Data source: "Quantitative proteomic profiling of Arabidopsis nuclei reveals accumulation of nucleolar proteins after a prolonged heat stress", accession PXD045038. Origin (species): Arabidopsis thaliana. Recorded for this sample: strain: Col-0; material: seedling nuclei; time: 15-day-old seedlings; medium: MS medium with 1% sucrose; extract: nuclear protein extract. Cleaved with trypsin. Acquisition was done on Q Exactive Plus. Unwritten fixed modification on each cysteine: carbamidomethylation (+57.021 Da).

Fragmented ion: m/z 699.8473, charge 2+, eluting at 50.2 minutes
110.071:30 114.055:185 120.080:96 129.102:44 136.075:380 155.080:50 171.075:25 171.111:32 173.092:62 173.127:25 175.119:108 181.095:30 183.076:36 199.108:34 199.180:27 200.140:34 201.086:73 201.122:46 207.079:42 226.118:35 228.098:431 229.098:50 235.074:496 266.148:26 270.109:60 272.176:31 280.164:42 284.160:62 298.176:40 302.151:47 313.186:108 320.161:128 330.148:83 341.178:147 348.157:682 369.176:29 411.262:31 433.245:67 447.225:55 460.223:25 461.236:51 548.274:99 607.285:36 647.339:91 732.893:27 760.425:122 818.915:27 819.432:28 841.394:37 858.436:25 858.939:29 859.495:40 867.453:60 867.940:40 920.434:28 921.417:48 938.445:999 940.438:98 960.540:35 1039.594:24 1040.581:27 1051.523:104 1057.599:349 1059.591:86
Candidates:
1. M(ox)SLIPSFFGNNR - 0.99
Theoretical neutral mass: 1397.6762 Da | Error: +2.8 ppm | Intensity explained: 50% | Neutral mass: 1397.680 Da | Order not fixed by the main ion series: M1-S2, S6-F7, G9-N11
Peak annotations: y8 at 938.445, b3 at 348.157, b2 at 235.074, a3 at 320.161, y1 at 175.119, y9 at 1051.523, Imm-F at 120.080, b3-H2O at 330.148, a4 at 433.245, b3-CH4SO at 284.160, b4 at 461.236, y8-NH3 at 921.417, int(SL) at 201.122, a2 at 207.079, int(IPS-H2O) at 280.164, int(IPS) at 298.176, y7 at 841.394, y5 at 607.285, y6-NH3(2+) at 369.176, y8-H2O at 920.434, b2-CH4SO at 171.075, int(SL-CO) at 173.127, y4 at 460.223